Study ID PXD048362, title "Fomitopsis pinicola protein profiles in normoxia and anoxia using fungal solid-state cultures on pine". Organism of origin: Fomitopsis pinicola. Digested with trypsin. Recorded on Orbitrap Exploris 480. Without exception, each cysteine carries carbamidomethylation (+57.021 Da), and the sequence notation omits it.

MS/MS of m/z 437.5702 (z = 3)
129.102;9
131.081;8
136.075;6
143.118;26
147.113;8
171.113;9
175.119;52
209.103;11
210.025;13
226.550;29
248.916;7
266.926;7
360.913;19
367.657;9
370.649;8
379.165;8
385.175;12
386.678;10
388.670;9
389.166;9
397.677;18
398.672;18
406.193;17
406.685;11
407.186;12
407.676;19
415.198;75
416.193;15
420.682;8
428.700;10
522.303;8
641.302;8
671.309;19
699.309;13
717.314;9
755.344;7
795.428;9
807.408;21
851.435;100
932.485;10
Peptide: AVAHHTTASFIR (0.90)
Chemical formula: C58H91N19O16
Precursor mass error: -0.3 ppm
Bonds covered: 5 of 11
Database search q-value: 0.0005
Observed mass: 1309.689 Da
Annotated peaks: 175.119 y1, 522.303 y4, 795.428 y7, 932.485 y8, 171.113 b2, 143.118 a2